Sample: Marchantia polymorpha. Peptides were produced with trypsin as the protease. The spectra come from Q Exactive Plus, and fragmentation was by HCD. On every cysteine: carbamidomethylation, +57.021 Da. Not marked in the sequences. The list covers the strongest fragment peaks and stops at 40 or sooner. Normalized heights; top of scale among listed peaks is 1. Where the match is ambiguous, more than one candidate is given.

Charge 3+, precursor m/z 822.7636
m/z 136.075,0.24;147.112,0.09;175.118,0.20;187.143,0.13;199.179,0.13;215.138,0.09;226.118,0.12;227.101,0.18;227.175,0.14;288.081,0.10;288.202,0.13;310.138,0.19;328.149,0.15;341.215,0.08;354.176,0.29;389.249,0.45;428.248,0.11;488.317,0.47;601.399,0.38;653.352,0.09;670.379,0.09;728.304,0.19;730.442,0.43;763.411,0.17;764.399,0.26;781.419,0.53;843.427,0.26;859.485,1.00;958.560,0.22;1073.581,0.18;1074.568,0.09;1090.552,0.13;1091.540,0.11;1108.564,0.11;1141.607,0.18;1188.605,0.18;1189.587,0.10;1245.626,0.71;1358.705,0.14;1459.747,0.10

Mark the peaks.
175.118 → y1 +R
288.202 → y2 +L
389.249 → y3 +T
488.317 → y4 +V
601.399 → y5 +I
730.442 → y6 +E
859.485 → y7 +E
958.560 → y8 +V
1073.581 → y9 +D
1188.605 → y10 +D
1245.626 → y11 +G
1358.705 → y12 +I
1459.747 → y13 +T
843.427 → y15^2 +PE
227.175 → b2 +LL
341.215 → b3 +N
428.248 → b4 +S
653.352 → b6 +PQ
781.419 → b7 +Q
1108.564 → b10 +PET
763.411 → b7-H2O
764.399 → b7-NH3
1090.552 → b10-H2O
1091.540 → b10-NH3
199.179 → a2
187.143 → internal TI-CO
215.138 → internal TI
226.118 → internal PQ
227.101 → internal PE
288.081 → internal GDD
310.138 → internal PET-H2O
328.149 → internal PET
354.176 → internal PQQ

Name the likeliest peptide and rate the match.
LLNSPQQPETIGDDVEEIVTLR, 0.99

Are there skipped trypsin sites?
None were missed.

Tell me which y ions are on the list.
y1, y2, y3, y4, y5, y6, y7, y8, y9, y10, y11, y12, y13 and y15.